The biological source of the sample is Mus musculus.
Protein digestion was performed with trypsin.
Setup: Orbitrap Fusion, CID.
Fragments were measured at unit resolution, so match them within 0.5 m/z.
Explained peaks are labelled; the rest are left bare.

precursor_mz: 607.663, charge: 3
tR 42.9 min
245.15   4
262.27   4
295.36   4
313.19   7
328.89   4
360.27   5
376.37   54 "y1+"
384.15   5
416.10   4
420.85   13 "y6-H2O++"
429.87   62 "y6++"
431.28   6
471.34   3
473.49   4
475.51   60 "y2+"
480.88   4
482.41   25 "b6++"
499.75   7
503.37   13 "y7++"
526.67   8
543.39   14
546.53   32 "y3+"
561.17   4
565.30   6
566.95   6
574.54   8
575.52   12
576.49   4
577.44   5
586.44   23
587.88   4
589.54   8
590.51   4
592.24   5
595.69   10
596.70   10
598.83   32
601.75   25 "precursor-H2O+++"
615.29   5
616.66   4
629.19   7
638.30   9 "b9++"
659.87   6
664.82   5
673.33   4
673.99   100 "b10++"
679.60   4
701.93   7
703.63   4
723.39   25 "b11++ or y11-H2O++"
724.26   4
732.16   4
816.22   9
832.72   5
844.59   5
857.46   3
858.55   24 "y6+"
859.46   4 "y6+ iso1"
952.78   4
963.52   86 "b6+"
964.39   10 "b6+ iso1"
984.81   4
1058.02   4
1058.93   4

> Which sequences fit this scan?
[TMT6plex]-QEESLM[Oxidation]PSQAVK[TMT6plex]
Confidence: 0.99

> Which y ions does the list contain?
y1, y2, y3, y6 and y7.

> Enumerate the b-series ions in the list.
b6, b9 and b10.

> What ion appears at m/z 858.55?
Identity of m/z 858.55: y6+ - the last 6 residues (PSQAVK), charge 1+.

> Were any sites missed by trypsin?
Missed sites: 0.